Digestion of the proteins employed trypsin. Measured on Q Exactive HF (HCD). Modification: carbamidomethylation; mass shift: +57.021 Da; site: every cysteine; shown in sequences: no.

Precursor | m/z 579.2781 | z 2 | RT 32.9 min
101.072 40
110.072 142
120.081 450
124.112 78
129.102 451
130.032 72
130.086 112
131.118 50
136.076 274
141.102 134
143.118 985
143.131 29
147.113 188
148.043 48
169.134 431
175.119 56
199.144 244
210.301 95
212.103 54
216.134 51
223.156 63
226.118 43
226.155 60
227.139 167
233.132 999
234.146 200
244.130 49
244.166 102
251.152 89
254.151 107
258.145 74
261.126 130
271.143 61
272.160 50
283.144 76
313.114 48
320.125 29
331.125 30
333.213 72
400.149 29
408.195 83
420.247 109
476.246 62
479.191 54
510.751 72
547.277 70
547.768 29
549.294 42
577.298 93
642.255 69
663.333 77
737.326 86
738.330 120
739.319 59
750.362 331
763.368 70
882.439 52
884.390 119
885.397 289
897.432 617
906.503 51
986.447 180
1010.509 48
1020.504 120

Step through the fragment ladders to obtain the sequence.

The 2+ precursor ion, m/z 579.2781, has neutral mass 1156.542 Da.

y series, reading in from the C-terminus, initial value water plus a proton (19.018):
y1 147.113: +128.095 = K
y2 234.146: +87.033 = S
y3 333.213: +99.067 = V
y4 420.247: +87.034 = S
y5 549.294: +129.047 = E
y6 663.333: +114.039 = N
y7 750.362: +87.029 = S
y8 897.432: +147.070 = F
y9 1010.509: +113.077 = L/I
The last y ion falls 147.04 short of MH+, which corresponds to M(+15.99)

b ladder, starting at 1.007 for a proton, read from the N-terminus:
b2 261.126: +260.119 = perhaps L/I + M(+15.99), or P + Y (order unknown)
b3 408.195: +147.069 = F

Peptide: M[Oxidation]IFSNESVSK | calculated mass: 1156.543 Da. The ladders do not distinguish L from I.

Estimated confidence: 0.99
Peak annotations: 120.081 (imm. F); 129.102 (y1-H2O+); 130.086 (y1-NH3+); 147.113 (y1+); 216.134 (y2-H2O+); 233.132 (a2+); 234.146 (y2+); 261.126 (b2+); 313.114 (int. SNE-H2O); 331.125 (int. SNE); 333.213 (y3+); 408.195 (b3+); 420.247 (y4+); 547.277 (p-CH4SO++); 549.294 (y5+); 663.333 (y6+); 750.362 (y7+); 897.432 (y8+); 1010.509 (y9+)